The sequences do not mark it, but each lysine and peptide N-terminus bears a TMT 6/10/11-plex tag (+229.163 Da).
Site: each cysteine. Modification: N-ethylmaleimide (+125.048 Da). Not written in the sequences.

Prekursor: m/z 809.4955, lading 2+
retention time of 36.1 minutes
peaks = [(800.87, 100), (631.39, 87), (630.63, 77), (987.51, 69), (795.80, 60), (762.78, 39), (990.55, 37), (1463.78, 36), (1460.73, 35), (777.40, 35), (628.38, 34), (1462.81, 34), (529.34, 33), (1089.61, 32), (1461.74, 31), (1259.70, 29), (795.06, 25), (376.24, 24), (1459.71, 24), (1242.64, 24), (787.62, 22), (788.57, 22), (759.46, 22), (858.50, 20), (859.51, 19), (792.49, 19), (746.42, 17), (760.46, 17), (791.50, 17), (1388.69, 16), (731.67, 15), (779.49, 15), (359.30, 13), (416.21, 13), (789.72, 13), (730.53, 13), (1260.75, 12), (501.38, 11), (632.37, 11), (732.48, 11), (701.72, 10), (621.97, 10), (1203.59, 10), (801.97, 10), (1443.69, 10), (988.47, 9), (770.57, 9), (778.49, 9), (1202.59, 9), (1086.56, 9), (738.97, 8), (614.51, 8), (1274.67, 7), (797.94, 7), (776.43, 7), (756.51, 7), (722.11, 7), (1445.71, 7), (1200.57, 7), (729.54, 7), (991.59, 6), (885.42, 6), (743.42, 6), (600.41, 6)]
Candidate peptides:
#1 EGLVMVEVRK (0.99)
Mods: only the fixed ones
Calculated monoisotopic mass: 1616.9689 Da
Error: +4.6 ppm
Matched intensity: 54%
From protein: Staphylococcal nuclease domain-containing protein 1 (Snd1, Q78PY7)
Position in protein: 858-867
Observed mass: 1616.976 Da
Order not shown by the fragments: none
Interpreted peaks: b1 or y1-NH3 = 359.30, y1 = 376.24, b2 = 416.21, a3 = 501.38, b3 = 529.34, a4 = 600.41, y3-NH3 = 614.51, b4 = 628.38, y9^2 = 630.63, y3 = 631.39, y3 iso1 = 632.37, y4-NH3 = 743.42, b5 = 759.46, y4 = 760.46, p-H2O^2 = 800.87, b6 = 858.50, y5 = 859.51, b7 = 987.51, b7 iso1 = 988.47, y6 = 990.55, y6 iso1 = 991.59, b8 = 1086.56, y7 = 1089.61, y8 = 1202.59, b9 = 1242.64, y9 = 1259.70, y9 iso1 = 1260.75

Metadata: Sampled organism(s): Mus musculus. Protein cleavage by trypsin. Instrument: LTQ Orbitrap Velos, CID. MS2 resolution: low (0.5 m/z tolerance).